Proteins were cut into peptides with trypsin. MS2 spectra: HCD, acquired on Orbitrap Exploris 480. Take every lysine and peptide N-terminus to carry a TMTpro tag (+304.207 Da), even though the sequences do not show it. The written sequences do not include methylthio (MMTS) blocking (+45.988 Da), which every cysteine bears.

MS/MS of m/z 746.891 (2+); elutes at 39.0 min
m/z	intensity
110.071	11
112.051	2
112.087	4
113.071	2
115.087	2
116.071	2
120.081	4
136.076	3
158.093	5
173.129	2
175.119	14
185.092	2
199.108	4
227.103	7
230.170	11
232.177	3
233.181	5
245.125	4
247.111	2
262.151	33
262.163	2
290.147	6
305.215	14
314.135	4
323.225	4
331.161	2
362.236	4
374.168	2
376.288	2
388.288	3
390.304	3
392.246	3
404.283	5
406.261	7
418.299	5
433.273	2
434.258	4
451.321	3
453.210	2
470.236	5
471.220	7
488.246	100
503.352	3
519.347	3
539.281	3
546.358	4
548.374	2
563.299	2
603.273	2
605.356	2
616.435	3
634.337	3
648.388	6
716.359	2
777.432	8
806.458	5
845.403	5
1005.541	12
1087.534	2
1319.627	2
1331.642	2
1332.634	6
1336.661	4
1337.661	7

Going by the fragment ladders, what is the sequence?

With a charge of 2+, the precursor at m/z 746.891 amounts to 1491.767 Da as a neutral molecule.

y ladder, starting at 19.018 for water plus a proton, read from the C-terminus:
y1 175.119: +156.101 = R
y2 262.151: +87.032 = S
y4 488.246: +226.095 = a gap that could be E + P
y5 603.273: +115.027 = D
y6 716.359: +113.086 = L/I
y7 845.403: +129.044 = E
y9 1087.534: +242.131 = a gap that could be E + L/I
Spacing between the final y ion and MH+: 405.24 = T with the terminal +304.21

The b series is read from the N-terminus and starts from a proton (1.007):
b1 406.261: +405.254 = T with the terminal +304.21
b2 519.347: +113.086 = L/I
b3 648.388: +129.041 = E
b4 777.432: +129.044 = E
b6 1005.541: +228.109 = a gap that could be D + L/I, or E + V, or M + P

Reading, N- to C-terminus: TLEELD<gap 226.095>SR (unresolved stretches are given as masses). Any L could be I.

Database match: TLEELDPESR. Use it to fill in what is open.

- PE: calculated 226.095, observed 226.095
Peptide mass: 1491.774 Da (calculated).

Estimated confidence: near certain, 99%
Peaks accounted for: 112.09 (immonium R-NH3); 158.09 (y1-NH3); 175.12 (y1); 199.11 (int. PE-CO); 227.10 (int. PE); 245.13 (y2-NH3); 262.15 (y2); 305.22 (whole tag); 314.14 (int. PES); 374.17 (y3-NH3); 406.26 (b1); 470.24 (y4-H2O); 471.22 (y4-NH3); 488.25 (y4); 519.35 (b2); 603.27 (y5); 648.39 (b3); 716.36 (y6); 777.43 (b4); 845.40 (y7); 1005.54 (b6); 1087.53 (y9)